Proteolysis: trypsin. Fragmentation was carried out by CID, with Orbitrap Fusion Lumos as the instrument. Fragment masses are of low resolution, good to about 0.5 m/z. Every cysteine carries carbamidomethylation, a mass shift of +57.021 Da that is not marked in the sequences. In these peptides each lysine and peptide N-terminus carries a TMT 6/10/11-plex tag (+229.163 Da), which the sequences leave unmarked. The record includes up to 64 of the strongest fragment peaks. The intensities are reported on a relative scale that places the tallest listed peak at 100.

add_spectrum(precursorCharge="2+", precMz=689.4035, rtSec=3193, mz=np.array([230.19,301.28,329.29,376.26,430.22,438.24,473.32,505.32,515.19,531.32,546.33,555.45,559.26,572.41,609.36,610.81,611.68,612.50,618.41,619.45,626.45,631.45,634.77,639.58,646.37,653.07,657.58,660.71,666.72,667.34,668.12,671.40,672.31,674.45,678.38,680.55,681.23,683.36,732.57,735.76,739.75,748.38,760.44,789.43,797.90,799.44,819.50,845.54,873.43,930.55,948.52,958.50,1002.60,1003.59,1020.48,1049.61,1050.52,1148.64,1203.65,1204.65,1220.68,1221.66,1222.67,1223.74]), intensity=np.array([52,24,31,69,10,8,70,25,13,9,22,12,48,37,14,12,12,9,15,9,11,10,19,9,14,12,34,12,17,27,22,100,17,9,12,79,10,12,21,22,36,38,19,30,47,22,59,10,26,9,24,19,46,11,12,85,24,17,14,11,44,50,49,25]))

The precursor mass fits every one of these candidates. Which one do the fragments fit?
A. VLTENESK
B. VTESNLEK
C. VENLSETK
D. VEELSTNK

Option B, VTESNLEK.

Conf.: very high
Peak annotations:
  1049.61 y7
  680.55 precursor-18(2+)
  376.26 y1
  819.50 y5
  559.26 b3
  1002.60 b7
  329.29 b1
  873.43 b6
  505.32 y2
  301.28 a1
  948.52 y6
  1050.52 y7 13C
  732.57 y4
  760.44 b5
  618.41 y3
  646.37 b4
  1003.59 b7 13C
  845.54 a6
  430.22 b2
  930.55 y6-18
  531.32 a3